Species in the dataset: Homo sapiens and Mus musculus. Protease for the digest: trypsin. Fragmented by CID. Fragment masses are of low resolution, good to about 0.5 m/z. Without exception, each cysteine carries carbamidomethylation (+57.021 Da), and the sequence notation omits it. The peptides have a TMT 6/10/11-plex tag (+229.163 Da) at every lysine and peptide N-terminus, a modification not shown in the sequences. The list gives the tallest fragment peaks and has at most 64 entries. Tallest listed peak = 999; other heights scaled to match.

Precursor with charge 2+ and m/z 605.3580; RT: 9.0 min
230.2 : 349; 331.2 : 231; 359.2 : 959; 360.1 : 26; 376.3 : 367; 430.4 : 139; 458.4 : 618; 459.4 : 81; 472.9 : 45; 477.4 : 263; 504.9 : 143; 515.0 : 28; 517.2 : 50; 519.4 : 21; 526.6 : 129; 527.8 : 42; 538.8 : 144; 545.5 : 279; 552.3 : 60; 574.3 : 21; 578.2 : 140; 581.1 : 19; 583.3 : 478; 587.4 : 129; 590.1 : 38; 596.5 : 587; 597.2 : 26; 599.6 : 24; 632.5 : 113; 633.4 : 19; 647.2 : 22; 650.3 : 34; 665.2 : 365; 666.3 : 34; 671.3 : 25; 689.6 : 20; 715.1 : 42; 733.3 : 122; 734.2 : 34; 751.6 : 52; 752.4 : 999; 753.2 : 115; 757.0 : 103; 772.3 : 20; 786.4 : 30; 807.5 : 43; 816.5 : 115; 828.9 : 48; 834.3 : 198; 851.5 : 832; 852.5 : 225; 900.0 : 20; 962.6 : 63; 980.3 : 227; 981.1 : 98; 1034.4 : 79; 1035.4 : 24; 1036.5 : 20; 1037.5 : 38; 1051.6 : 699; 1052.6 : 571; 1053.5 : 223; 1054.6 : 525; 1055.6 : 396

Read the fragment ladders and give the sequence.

The 2+ precursor at m/z 605.3580 corresponds to a neutral mass of 1208.701 Da.

y series, C-terminal end first, starting from the mass of water plus a proton (19.018):
y1 376.3: +357.3 = K(+229.16)
y2 477.4: +101.1 = T
y3 578.2: +100.8 = T
y4 665.2: +87.0 = S
y5 752.4: +87.2 = S
y6 851.5: +99.1 = V
From the final y ion to the full peptide (MH+): 358.2 = E with the terminal +229.16

Start at 1.007 (a proton) and follow the b series from the N-terminus:
b1 359.2: +358.2 = E with the terminal +229.16
b2 458.4: +99.2 = V
b3 545.5: +87.1 = S
b4 632.5: +87.0 = S
b5 733.3: +100.8 = T
b6 834.3: +101.0 = T
From the final b ion to the full peptide (MH+, water subtracted): 357.4 = K(+229.16)

The assignment is EVSSTTK, and calculation gives its mass as 1208.702 Da.

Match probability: 99%
Peaks accounted for: 376.3 y_1 +K, 477.4 y_2 +T, 578.2 y_3 +T, 665.2 y_4 +S, 752.4 y_5 +S, 851.5 y_6 +V, 359.2 b_1 +E, 458.4 b_2 +V, 545.5 b_3 +S, 632.5 b_4 +S, 733.3 b_5 +T, 834.3 b_6 +T, 816.5 b_6-18, 331.2 a_1, 430.4 a_2, 517.2 a_3, 596.5 parent-18^2, 360.1 b_1+i, 459.4 b_2+i, 633.4 b_4+i, 666.3 y_4+i, 734.2 b_5+i, 852.5 y_6+i